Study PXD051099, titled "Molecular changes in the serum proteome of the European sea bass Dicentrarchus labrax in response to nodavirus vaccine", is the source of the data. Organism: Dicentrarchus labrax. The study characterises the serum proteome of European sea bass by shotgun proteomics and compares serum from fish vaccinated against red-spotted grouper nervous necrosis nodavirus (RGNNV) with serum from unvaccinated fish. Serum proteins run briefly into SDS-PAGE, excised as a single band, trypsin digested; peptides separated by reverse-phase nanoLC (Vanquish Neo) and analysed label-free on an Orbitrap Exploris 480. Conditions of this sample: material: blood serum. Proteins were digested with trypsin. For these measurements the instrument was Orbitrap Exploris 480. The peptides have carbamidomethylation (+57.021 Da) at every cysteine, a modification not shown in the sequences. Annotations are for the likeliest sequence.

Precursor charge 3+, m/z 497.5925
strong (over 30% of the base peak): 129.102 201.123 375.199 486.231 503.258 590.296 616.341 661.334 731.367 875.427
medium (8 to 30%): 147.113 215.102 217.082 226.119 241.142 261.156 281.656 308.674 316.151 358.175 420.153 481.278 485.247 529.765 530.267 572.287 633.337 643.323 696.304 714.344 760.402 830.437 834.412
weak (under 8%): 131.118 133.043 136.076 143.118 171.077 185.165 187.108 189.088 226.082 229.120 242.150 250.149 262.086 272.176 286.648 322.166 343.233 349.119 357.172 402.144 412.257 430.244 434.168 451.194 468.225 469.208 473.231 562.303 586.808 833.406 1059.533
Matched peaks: y6 (731.367) | b6 (661.334) | y1-H2O (129.102) | b8 (875.427) | y5 (616.341) | y3 (375.199) | b5 (590.296) | internal DI-CO (201.123) | y7 (830.437) | y4-H2O (485.247) | b5-H2O (572.287) | a6 (633.337) | y2 (261.156) | internal VD (215.102) | internal TCSA (420.153) | y1 (147.113) | b6-H2O (643.323) | y6-NH3 (714.344) | b7 (760.402) | y3-NH3 (358.175) | y5^2 (308.674) | internal TC (262.086) | b5-H2O^2 (286.648) | internal DI (229.120) | b6-H2O^2 (322.166) | internal IQ (242.150) | b3 (343.233) | immonium C(cam) (133.043) | a5 (562.303) | internal TCS (349.119) | internal VD-CO (187.108)
Best hit: KITCSAVDIQNNK
How sure: 0.99
Mods: only the fixed ones | Molecular formula: C61H107N19O22S | Precursor error: -0.1 ppm | Share of listed intensity explained: 66% | Residues whose order the peaks leave open: K1-T3, C4-S5, I9-Q10